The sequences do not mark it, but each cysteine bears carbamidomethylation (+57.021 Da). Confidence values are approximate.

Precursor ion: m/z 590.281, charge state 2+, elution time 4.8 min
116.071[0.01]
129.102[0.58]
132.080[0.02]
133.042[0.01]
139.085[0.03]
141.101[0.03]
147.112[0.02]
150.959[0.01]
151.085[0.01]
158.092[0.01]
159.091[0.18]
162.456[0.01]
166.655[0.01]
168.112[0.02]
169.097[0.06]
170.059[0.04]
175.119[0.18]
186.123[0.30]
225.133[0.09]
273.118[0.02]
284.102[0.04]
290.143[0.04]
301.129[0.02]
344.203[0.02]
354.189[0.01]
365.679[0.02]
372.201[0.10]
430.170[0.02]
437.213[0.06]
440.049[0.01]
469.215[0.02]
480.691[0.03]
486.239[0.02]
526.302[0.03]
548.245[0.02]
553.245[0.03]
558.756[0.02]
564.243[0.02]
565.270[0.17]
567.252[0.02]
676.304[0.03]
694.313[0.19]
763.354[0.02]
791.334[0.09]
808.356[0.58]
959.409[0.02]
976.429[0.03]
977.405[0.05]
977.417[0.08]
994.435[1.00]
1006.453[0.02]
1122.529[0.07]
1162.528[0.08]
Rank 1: GKWNEQFDR, firm, 99%
Mods: none
Calculated mass: 1178.5469 Da
Intensity explained: 72%
Cleavages seen: 8 of 8
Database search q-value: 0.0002
Order not fixed by the main ion series: none
Interpreted peaks:
- 158.092: y1-NH3
- 159.091: W immonium
- 168.112: b2-H2O
- 169.097: b2-NH3
- 175.119: y1
- 186.123: b2
- 273.118: y2-NH3
- 290.143: y2
- 301.129: internal WN
- 344.203: a3
- 354.189: b3-H2O
- 372.201: b3
- 430.170: internal WNE
- 437.213: y3
- 469.215: b4-NH3
- 548.245: y4-NH3
- 565.270: y4
- 676.304: y5-H2O
- 694.313: y5
- 791.334: y6-NH3
- 808.356: y6
- 976.429: y7-H2O
- 977.417: y7-NH3
- 994.435: y7
- 1122.529: y8

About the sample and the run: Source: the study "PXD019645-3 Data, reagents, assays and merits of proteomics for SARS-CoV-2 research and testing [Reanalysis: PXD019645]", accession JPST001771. The sample: material: cells. Digest: trypsin. Instrument used: Orbitrap Fusion Lumos.